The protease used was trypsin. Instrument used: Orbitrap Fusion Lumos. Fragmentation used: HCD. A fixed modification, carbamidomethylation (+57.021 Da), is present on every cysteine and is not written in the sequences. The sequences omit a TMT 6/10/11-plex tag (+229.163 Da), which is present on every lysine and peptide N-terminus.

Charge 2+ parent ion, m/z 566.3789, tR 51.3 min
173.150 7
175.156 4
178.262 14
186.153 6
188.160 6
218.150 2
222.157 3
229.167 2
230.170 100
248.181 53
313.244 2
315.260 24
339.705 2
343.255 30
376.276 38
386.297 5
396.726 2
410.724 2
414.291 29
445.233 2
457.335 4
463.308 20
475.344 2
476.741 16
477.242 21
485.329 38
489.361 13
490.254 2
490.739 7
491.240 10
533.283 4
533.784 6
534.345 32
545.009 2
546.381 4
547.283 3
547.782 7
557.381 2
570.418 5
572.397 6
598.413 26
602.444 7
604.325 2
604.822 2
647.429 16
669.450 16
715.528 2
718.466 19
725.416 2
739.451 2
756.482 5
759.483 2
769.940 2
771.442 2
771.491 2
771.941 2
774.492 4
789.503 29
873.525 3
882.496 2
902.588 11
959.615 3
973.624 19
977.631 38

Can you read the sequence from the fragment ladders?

Given a precursor m/z of 566.3789 and a charge of 2+, the neutral mass equals 1130.743 Da.

In the y series, reading runs from the C-terminus and begins at water plus a proton (19.018):
y1 376.276: +357.258 = K(+229.16)
y2 463.308: +87.032 = S
y3 534.345: +71.037 = A
y4 647.429: +113.084 = L/I
y5 718.466: +71.037 = A
y6 789.503: +71.037 = A
Difference between MH+ and the last y ion: 342.25 = L/I with the terminal +229.16

Beginning at a proton (1.007), read the b ions from the N-terminus:
b1 343.255: +342.248 = L/I with the terminal +229.16
b2 414.291: +71.036 = A
b3 485.329: +71.038 = A
b4 598.413: +113.084 = L/I
b5 669.450: +71.037 = A
b6 756.482: +87.032 = S
How far from the last b ion to MH+ minus water? 357.26 = K(+229.16)

The peptide in the match is LAAIASK, at 1130.743 Da by calculation. The ladders do not distinguish L from I.

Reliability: confident, 99%
Matched peaks: 230.170 = intact tag, 315.260 = a1, 343.255 = b1, 376.276 = y1, 386.297 = a2, 414.291 = b2, 457.335 = a3, 463.308 = y2, 485.329 = b3, 534.345 = y3, 570.418 = a4, 598.413 = b4, 647.429 = y4, 669.450 = b5, 718.466 = y5, 756.482 = b6, 771.491 = y6-H2O, 789.503 = y6